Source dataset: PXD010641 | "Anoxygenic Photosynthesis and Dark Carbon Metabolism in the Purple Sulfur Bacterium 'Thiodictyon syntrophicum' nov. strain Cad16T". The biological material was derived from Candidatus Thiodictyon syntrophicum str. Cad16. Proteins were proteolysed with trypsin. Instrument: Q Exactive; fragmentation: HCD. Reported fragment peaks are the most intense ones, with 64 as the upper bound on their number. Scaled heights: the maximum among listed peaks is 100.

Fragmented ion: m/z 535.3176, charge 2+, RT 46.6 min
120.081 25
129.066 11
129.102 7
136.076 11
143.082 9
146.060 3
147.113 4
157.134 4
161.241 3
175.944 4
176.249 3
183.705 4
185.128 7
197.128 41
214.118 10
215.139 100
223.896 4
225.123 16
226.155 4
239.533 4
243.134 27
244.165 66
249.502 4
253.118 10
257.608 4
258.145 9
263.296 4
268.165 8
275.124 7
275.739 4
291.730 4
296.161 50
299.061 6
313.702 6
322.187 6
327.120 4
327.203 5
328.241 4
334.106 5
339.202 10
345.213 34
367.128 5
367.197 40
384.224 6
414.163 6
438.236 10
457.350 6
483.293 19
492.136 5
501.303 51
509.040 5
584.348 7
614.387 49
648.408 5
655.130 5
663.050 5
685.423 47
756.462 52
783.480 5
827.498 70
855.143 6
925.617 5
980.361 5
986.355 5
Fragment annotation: 215.139 a2, 827.498 y9, 244.165 y2, 756.462 y8, 501.303 y5, 296.161 b3-H2O, 614.387 y6, 685.423 y7, 367.197 b4-H2O, 345.213 y3, 243.134 b2, 483.293 y5-H2O, 225.123 b2-H2O, 214.118 AAA internal, 438.236 b5-H2O, 143.082 AA internal, 258.145 GVT internal, 185.128 IA internal, 129.102 y1-H2O, 327.203 y3-H2O, 157.134 IA-CO internal, 147.113 y1, 226.155 y2-H2O
Plausible peptides: {"EIAAALGVTPK": "high"}
Elemental formula: C48H84N12O15; Share of listed intensity explained: 71%; Protein's organism: Candidatus Thiodictyon; Neutral mass: 1068.621 Da; Residues whose order the peaks leave open: E1-I2, G7-V8